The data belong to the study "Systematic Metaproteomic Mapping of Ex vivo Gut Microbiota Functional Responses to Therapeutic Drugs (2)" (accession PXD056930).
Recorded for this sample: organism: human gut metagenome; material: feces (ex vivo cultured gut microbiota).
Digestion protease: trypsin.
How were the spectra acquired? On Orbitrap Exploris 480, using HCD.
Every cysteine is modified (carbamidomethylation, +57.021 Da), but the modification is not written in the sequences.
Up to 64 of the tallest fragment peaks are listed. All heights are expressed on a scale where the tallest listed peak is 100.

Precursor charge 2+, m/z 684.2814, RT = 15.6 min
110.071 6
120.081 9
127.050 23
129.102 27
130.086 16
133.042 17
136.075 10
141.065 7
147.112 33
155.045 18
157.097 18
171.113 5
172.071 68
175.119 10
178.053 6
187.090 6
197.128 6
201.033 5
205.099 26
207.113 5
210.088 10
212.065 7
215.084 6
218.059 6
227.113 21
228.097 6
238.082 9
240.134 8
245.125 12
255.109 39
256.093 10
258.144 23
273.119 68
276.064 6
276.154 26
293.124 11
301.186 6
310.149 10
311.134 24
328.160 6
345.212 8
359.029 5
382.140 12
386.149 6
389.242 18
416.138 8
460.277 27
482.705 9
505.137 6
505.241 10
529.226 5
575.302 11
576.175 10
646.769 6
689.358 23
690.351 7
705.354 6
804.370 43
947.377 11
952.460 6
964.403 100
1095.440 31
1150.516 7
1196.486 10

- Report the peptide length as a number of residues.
  The peptide is 12 residues long.

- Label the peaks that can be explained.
  964.403: y8
273.119: b3
172.071: b2
804.370: y7
255.109: b3-H2O
147.112: y1
1095.440: y9
129.102: y1-H2O
460.277: y4
276.154: y2
258.144: y2-H2O
389.242: y3
155.045: b2-NH3
133.042: Imm-C(cam)
130.086: y1-NH3
245.125: a3
947.377: y8-NH3
575.302: y5
1196.486: y10
256.093: b3-NH3
482.705: y8²⁺
416.138: int(DNDA)
505.137: int(CDND)
386.149: b4-H2O
276.064: int(CD)
646.769: y11-H2O²⁺

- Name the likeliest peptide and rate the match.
  GNTMCDNDALEK
ID confidence: almost certain

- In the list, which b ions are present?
  b2 and b3.

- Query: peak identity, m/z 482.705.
  That peak, m/z 482.705, is y8²⁺: the last 8 residues (CDNDALEK), charge 2+.